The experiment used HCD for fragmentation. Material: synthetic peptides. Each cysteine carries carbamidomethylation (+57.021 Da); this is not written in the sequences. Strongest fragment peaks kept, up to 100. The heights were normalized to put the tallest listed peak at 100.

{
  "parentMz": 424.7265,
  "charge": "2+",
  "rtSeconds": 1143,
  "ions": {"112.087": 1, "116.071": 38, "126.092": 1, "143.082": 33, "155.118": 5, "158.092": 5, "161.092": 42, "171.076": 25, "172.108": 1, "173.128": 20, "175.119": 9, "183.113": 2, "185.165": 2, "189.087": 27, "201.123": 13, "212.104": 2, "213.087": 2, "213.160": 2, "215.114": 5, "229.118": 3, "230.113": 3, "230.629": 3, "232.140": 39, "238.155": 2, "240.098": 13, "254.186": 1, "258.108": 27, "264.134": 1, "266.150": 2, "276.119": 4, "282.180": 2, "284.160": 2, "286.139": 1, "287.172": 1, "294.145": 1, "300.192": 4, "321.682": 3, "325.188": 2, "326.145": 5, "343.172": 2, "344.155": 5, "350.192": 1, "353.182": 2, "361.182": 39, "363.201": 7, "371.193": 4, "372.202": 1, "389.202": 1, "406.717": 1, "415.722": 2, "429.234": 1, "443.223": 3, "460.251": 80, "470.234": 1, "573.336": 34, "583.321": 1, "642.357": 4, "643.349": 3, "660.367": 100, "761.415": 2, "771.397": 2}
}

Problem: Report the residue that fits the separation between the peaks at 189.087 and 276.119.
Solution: gap=87.032; residue=serine (S); residue mass=87.032

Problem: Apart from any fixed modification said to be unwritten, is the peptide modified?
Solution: No, none to report.

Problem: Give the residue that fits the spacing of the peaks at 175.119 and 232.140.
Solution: Peak-to-peak difference 57.021; matches glycine (G), residue mass 57.021.

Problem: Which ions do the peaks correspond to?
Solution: 175.12: y1+ +R | 232.14: y2+ +G | 361.18: y3+ +E | 460.25: y4+ +V | 230.63: y4++ | 573.34: y5+ +L | 287.17: y5++ | 660.37: y6+ +S | 761.42: y7+ +T | 189.09: b2+ +ST | 276.12: b3+ +S | 389.20: b4+ +L | 158.09: y1-NH3+ | 215.11: y2-NH3+ | 343.17: y3-H2O+ | 344.16: y3-NH3+ | 443.22: y4-NH3+ | 642.36: y6-H2O+ | 321.68: y6-H2O++ | 372.20: y7-H2O++ | 171.08: b2-H2O+ | 258.11: b3-H2O+ | 371.19: b4-H2O+ | 161.09: a2+ | 415.72: prec-H2O++ | 173.13: internal SL-CO | 183.11: internal SL-H2O | 185.17: internal LV-CO | 201.12: internal SL | 213.16: internal LV | 229.12: internal VE | 282.18: internal SLV-H2O | 286.14: internal VEG | 300.19: internal SLV | 429.23: internal SLVE | 112.09: imm(R-NH3)

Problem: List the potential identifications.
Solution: STSLVEGR
Est. probability: 99%
Other candidates: none found

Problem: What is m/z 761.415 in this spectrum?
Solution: The ion observed at m/z 761.415 is y7+. It represents the last 7 residues (TSLVEGR), charge 1+.